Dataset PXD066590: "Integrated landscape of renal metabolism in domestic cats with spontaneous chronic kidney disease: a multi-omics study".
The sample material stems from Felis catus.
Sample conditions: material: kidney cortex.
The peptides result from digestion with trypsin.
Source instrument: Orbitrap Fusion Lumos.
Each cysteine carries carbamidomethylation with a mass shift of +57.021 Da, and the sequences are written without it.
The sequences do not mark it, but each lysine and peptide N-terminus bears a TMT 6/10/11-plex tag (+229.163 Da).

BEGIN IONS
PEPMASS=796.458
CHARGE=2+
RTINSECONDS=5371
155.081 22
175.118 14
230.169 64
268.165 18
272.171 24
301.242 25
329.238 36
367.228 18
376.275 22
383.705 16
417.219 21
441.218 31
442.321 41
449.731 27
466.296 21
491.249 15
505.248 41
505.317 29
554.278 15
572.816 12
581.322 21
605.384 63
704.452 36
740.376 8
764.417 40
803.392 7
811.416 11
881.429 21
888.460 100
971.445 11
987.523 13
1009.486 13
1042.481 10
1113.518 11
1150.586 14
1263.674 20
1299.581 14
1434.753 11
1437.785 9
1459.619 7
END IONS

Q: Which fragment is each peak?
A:
376.275 y1+
505.317 y2+
888.460 y6+
987.523 y7+
1150.586 y8+
1263.674 y9+
329.238 b1+
442.321 b2+
605.384 b3+
704.452 b4+
301.242 a1+
155.081 int(PG)
230.169 intact tag

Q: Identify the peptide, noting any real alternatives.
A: VLYVPGNDEK (99%)

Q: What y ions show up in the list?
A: y1, y2, y6, y7, y8 and y9.

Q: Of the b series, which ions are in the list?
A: b1, b2, b3 and b4.

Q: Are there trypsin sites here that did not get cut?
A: Zero missed sites.